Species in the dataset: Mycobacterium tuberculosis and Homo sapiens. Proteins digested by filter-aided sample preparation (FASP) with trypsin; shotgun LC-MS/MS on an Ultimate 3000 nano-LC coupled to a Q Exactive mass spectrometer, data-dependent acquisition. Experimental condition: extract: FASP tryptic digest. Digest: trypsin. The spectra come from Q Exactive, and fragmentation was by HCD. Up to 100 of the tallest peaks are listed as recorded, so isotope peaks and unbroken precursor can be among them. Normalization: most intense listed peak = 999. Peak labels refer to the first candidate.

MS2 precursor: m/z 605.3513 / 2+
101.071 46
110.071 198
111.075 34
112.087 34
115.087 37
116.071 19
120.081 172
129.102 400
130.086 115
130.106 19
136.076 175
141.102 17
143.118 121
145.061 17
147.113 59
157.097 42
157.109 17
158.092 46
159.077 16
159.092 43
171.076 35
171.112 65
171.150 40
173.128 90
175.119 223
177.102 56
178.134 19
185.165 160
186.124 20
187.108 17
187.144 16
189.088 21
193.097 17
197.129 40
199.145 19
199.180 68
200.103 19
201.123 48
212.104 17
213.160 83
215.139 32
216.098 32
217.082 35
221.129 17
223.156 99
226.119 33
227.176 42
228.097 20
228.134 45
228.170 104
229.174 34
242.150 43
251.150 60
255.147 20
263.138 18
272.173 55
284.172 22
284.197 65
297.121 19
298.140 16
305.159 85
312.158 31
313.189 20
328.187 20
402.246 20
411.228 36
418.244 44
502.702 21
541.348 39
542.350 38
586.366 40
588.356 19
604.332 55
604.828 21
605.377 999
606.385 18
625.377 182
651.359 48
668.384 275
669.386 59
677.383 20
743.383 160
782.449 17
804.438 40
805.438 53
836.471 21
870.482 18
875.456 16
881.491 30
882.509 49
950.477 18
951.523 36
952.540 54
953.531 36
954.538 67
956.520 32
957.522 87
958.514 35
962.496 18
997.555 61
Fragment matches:
y1: 175.119
y2: 272.173
y5: 668.384
y7: 882.509
y8: 997.555
b2: 213.160
b3: 328.187
y1-H2O: 157.109
y1-NH3: 158.092
y2-NH3: 255.147
y5-NH3: 651.359
b4-H2O: 411.228
a2: 185.165
immonium Q: 101.071
immonium R-NH3: 112.087
y5 isotope: 669.386
Shortlist: {"LVDTLPQK(carb)PR": "90%"}
Precursor mass error: +0.3 ppm; Matched intensity: 19%; Backbone bonds with an ion: 5 of 9; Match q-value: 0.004; Protein match: Uteroglobin (SCGB1A1, P11684); Precursor neutral mass: 1208.688 Da; Order not fixed by the main ion series: L1-V2, T4-L5, P6-K8